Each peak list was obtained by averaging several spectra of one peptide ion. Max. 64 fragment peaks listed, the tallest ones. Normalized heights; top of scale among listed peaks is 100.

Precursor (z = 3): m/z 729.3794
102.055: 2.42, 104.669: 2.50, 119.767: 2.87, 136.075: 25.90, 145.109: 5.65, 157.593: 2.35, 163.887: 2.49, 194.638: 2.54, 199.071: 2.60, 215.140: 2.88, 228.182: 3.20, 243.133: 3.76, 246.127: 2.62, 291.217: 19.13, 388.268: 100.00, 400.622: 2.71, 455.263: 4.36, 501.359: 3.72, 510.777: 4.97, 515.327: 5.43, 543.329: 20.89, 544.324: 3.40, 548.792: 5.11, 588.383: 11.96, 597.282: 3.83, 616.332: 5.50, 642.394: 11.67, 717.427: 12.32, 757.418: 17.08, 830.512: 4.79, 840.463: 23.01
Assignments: immonium E = 102.055; immonium Y = 136.075; tag ion = 145.109; y2²⁺ = 194.638; IE-CO internal = 215.140; IE internal = 243.133; y1 = 291.217; y2 = 388.268; y3 = 501.359; a4 = 515.327; b4 = 543.329; b4 isotope = 544.324; y4 = 588.383; y10-NH3²⁺ = 616.332; b5 = 642.394; y5 = 717.427; b6 = 757.418; y6 = 830.512; b7-H3PO4 = 840.463
Proposed peptide: [iTRAQ4plex]-LDGLVDT[Phospho]PTGYIESLPK[iTRAQ4plex]
Match confidence: fairly confident
Other candidates: [iTRAQ4plex]-LDGLVDTPT[Phospho]GYIESLPK[iTRAQ4plex] (doubtful)
Same sequence; the site is what is uncertain.
Modified residues: an iTRAQ 4-plex tag on the N-terminus, phosphorylation on T7 and an iTRAQ 4-plex tag on K17
Chemical formula: C90[13C]6H157N20[15N]2O33P
Intensity explained: 88%
Cleavages seen: 9 of 16
Residues the ladder does not order: L1-L4, T7-Y11

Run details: The biological material was derived from Mus musculus. Fragmentation method: HCD.